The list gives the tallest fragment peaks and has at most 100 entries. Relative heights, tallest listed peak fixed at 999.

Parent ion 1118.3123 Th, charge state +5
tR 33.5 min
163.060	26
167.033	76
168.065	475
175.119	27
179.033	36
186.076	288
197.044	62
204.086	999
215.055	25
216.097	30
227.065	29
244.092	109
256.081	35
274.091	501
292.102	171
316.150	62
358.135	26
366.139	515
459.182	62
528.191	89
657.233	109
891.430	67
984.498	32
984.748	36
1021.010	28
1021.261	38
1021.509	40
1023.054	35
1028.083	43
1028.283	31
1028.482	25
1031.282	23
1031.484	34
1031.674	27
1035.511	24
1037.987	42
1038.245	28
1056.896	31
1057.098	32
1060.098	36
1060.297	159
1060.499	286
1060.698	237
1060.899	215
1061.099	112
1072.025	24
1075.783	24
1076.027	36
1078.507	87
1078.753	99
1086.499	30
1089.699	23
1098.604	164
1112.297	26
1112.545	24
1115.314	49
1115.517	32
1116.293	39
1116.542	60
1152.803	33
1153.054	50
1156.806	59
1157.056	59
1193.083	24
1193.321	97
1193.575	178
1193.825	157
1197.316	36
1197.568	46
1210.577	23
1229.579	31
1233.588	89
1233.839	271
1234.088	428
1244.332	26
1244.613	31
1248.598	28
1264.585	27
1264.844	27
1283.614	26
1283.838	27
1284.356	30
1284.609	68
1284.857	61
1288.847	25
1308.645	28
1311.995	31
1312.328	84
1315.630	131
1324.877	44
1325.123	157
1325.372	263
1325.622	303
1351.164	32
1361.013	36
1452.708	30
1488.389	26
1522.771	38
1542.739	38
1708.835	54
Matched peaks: none
Assignment: unknown
Neutral mass: 5586.525 Da

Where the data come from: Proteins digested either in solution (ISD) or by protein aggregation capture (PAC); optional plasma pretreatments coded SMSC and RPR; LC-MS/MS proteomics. The protein sample was treated with trypsin for digestion. The peptide ions were fragmented by HCD.